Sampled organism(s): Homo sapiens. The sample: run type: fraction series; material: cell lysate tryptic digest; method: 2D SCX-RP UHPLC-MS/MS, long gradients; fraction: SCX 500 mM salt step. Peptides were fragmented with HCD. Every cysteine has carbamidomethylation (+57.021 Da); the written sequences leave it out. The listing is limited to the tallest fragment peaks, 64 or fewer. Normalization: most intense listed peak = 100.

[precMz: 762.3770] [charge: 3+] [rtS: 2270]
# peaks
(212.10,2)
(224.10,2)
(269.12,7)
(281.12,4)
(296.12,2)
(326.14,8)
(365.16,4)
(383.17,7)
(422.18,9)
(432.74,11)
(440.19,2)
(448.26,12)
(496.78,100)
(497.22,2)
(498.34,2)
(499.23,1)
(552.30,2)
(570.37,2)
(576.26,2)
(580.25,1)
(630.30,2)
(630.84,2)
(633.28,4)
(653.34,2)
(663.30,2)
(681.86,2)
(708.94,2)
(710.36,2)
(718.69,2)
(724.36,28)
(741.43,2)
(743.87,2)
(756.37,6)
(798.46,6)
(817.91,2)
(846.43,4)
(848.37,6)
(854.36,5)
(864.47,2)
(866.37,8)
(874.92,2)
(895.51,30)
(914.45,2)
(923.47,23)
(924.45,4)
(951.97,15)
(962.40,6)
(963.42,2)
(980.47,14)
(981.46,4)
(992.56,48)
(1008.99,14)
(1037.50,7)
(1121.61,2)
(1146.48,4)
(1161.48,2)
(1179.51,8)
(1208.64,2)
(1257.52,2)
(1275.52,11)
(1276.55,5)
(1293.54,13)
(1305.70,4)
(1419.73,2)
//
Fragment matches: 496.78 y_11++, 992.56 y_11, 895.51 y_10, 724.36 y_27+++, 923.47 y_22++, 951.97 y_23++, 980.47 y_24++, 1008.99 y_25++, 1293.54 b_18, 448.26 y_10++, 1275.52 b_18-H2O, 422.18 b_7-H2O, 866.37 b_13, 326.14 b_5, 1037.50 y_26++, 383.17 b_6, 269.12 b_4, 962.40 b_15-H2O, 756.37 precursor-H2O+++, 798.46 y_9, 848.37 b_13-H2O, 365.16 b_6-H2O, 633.28 b_10-H2O, 1146.48 b_17-H2O, 846.43 y_20++, 1305.70 y_14, 440.19 b_7, 570.37 y_5, 576.26 b_9-H2O, 212.10 b_3, 1419.73 y_16, 710.36 y_16++, 1208.64 y_13, 681.86 y_15++, 817.91 y_19++, 1121.61 y_12, 653.34 y_14++, 741.43 y_8, 914.45 y_22-H2O++
Possible identities:
1. GGPGGGGPGGGSAGGPSQ[Deamidated]PPGGGGPGIRK (99%)
PTMs: deamidation on Q18 | Formula: C94H149N33O34 | Calculated mass: 2284.0945 Da | Mass error: +6.4 ppm | Explained intensity: 85% | Residues the ladder does not order: P8-G9, G11-A13, P25-K29